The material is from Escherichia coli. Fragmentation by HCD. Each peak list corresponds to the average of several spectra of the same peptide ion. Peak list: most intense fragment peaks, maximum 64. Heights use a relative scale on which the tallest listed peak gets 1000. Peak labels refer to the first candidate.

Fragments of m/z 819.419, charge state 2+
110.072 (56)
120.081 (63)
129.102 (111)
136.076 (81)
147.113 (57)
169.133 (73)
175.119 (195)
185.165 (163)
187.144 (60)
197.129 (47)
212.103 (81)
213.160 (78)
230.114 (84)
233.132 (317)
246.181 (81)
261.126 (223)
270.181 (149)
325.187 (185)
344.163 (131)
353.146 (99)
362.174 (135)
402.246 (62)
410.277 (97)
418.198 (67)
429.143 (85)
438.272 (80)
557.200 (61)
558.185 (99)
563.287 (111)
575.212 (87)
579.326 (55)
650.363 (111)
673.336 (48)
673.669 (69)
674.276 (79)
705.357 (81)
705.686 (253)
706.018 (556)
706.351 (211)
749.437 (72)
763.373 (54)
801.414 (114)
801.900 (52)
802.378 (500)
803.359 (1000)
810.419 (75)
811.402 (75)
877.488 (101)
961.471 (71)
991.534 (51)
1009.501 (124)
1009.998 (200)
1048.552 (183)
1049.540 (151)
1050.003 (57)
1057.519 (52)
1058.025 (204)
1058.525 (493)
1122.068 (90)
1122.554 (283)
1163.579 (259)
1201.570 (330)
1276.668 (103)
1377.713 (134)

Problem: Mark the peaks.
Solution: 175.119 y1 +R; 579.326 y5; 650.363 y6 +A; 749.437 y7 +V; 877.488 y9 +GA; 991.534 y10 +N; 1048.552 y11 +G; 1163.579 y12 +D; 1276.668 y13 +I; 1377.713 y14 +T; 261.126 b2 +M[Oxidation]I; 362.174 b3 +T; 197.129 b2-CH4SO; 344.163 b3-H2O; 233.132 a2; 810.419 prec-H2O++; 120.081 imm(F); 1049.540 y11 isotope

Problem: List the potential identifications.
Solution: M[Oxidation]ITIDGNGAVASVAFR [confident, 99%]

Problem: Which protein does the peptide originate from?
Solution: Probable pyruvate-flavodoxin oxidoreductase (ydbK, P52647), residues 1 to 16.